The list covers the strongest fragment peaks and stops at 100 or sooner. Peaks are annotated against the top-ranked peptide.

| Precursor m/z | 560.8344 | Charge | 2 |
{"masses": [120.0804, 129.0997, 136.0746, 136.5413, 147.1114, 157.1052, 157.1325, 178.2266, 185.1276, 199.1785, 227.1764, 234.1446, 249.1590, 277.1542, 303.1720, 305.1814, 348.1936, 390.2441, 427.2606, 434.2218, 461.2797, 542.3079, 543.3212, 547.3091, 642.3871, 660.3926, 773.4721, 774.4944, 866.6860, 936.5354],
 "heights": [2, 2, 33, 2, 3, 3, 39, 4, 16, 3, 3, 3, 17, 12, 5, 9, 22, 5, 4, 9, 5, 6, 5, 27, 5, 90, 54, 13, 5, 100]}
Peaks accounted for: imm. Y (136.0746), y1 (147.1114), a2 (157.1325), b2 (185.1276), internal-IL-CO (199.1785), internal-IL (227.1764), y2 (234.1446), internal-LY-CO (249.1590), internal-LY (277.1542), y3 (305.1814), b3 (348.1936), y4 (434.2218), b4 (461.2797), y5 (547.3091), y6-H2O (642.3871), y6 (660.3926), y7 (773.4721), y8 (936.5354)
Proposed sequence: ALYILLEASK (99%)
Mods: none
Formula: C53H89N11O15
Calculated monoisotopic mass: 1119.6540 Da
Intensity explained: 89%
Species: Drosophila melanogaster
Measured neutral mass: 1119.654 Da
Residues whose order the peaks leave open: A1-L2

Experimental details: The sample material stems from Drosophila melanogaster. Affinity purification coupled to mass spectrometry was used to identify proteins associated with four Polycomb Response Element DNA-binding factors (Combgap, Psq, Zeste and Adf1) in Drosophila. Nuclear extracts from S2 cells were immunoprecipitated with polyclonal antibodies against each factor or with non-immune rabbit IgG as a control, each in triplicate. Conditions of this sample: strain: S2 cells; material: nuclear extract; extract: immunoprecipitation eluate. The digestion used trypsin. The data come from Orbitrap Fusion Lumos.